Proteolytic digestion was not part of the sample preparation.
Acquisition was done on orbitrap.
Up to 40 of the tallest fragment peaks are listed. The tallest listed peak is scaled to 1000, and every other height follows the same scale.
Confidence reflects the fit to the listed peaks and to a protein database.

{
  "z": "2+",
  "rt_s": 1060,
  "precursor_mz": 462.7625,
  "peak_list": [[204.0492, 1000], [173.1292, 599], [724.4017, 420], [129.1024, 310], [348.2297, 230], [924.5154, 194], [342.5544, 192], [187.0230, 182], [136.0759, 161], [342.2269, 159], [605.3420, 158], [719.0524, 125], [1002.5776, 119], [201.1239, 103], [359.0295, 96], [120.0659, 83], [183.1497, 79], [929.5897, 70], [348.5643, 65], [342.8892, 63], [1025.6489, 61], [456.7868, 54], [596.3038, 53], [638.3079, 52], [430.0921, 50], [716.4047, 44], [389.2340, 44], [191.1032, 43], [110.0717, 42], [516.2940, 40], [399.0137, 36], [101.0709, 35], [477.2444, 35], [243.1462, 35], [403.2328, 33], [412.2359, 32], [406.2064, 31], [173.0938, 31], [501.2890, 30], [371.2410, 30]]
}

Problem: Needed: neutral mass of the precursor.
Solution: The neutral mass is 923.510 Da, from (m/z − 1.00728) × 2.

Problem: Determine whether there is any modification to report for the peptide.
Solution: Negative.

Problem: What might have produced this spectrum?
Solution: TVKNKYAT
Est. probability: 99%

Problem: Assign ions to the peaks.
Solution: 120.0659: y1, 136.0759: imm(Y), 173.0938: y2-H2O, 173.1292: a2, 191.1032: y2, 201.1239: b2, 371.2410: internal KNK, 403.2328: b7++, 406.2064: internal NKY, 412.2359: y7++, 477.2444: internal NKYA, 596.3038: y5, 716.4047: b6-H2O, 724.4017: y6, 924.5154: precursor

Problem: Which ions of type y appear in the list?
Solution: y1, y2, y5, y6 and y7.

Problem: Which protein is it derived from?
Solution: G2/mitotic-specific cyclin-B1 (CCNB1, P14635), residues 399 to 406.

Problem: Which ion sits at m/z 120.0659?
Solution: The ion observed at m/z 120.0659 is y1. It represents the last residue (T), charge 1+.

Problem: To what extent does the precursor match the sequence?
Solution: The calculated value is m/z 462.7611, and the resulting error is +3.0 ppm.